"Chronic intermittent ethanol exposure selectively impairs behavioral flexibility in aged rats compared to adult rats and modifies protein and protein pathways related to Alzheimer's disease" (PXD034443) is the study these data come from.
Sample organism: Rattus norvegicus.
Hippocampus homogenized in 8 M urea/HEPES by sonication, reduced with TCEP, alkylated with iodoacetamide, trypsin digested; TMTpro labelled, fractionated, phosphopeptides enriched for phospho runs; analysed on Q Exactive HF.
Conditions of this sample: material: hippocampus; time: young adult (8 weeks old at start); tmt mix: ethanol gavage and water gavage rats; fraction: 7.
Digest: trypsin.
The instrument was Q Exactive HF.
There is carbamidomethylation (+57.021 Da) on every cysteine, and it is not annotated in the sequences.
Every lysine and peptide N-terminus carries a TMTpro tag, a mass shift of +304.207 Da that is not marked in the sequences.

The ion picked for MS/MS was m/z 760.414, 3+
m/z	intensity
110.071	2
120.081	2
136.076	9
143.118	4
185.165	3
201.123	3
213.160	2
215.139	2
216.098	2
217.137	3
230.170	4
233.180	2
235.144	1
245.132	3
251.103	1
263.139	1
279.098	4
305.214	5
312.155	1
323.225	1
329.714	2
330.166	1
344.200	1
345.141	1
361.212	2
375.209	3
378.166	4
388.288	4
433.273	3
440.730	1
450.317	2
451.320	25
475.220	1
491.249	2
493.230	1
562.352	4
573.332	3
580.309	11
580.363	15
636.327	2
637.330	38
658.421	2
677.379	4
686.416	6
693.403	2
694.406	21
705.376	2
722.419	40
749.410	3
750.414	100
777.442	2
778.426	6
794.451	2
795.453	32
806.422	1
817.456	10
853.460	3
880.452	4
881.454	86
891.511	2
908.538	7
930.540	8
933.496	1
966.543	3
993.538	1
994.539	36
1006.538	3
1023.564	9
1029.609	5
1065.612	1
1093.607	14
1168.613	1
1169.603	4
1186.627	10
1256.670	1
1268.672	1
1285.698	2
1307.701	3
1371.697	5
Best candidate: GAM(ox)GIMLVYDITNEK (99%)
Modified residues: oxidation on M3; Chemical formula: C88[13C]14H169N19[15N]4O30S2; Theoretical neutral mass: 2278.2198 Da; Residues the ladder does not order: G1-A2
Peaks accounted for:
136.08: imm Y
185.17: internal LV-CO
213.16: internal LV
215.14: internal IT
216.10: internal TN
217.14: internal IM-CO
235.14: internal VY-CO
245.13: internal IM
251.10: internal YD-CO
263.14: internal VY
279.10: internal YD
305.21: whole tag
312.16: internal DIT-H2O
330.17: internal DIT
344.20: internal MLV
345.14: internal TNE
378.17: internal VYD
433.27: b2
451.32: y1
491.25: internal LVYD
493.23: internal YDIT
562.35: y2-H2O
573.33: b4-CH4SO
580.31: b3
580.36: y2
637.33: b4
677.38: y3-NH3
686.42: b5-CH4SO
694.41: y3
722.42: a5
750.41: b5
777.44: y4-H2O
778.43: y4-NH3
795.45: y4
817.46: b6-CH4SO
853.46: a6
881.45: b6
891.51: y5-NH3
908.54: y5
930.54: b7-CH4SO
966.54: a7
994.54: b7
1006.54: y6-NH3
1023.56: y6
1029.61: b8-CH4SO
1065.61: a8
1093.61: b8
1168.61: y7-H2O
1169.60: y7-NH3
1186.63: y7
1256.67: b9
1268.67: y8-NH3
1285.70: y8
1307.70: b10-CH4SO
1371.70: b10